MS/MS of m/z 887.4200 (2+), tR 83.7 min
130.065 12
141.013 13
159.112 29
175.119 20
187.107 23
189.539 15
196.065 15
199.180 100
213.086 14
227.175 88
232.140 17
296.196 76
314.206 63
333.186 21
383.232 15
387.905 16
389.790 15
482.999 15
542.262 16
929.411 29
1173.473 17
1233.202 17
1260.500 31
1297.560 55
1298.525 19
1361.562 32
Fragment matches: 159.11 = SV-28 internal | 175.12 = y(1) | 187.11 = SV internal | 199.18 = a(2) | 227.18 = b(2) | 232.14 = y(2) | 296.20 = b(3)-18 | 314.21 = b(3) | 333.19 = y(3) | 929.41 = y(9) | 1173.47 = y(11) | 1260.50 = y(12) | 1297.56 = y(13)-64 | 1361.56 = y(13)
Interpretation: LLSVTSDEGSM[+15.9949]SAFTGR
How sure: 99%
Also possible: none in contention
Mods: oxidation on M11
Error: +0.2 ppm
Explained intensity: 77%
From protein: Histone acetyltransferase KAT6B (Kat6b, Q8BRB7)
Residues: 354-370
Species: Mus musculus
Residues whose order the peaks leave open: D7-E8, G9-F14

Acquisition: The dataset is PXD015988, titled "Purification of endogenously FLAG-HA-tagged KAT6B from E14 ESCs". Origin (species): Mus musculus. The sample: strain: E14 embryonic stem cells; material: nuclear extract; genotype: endogenous N-terminal FLAG-HA-tagged Kat6b; treatment: FLAG affinity purification, bait KAT6B; extract: anti-FLAG pull-down eluate, in-gel trypsin digest. Enzyme: trypsin. MS2 spectra: HCD, acquired on Orbitrap Fusion Lumos.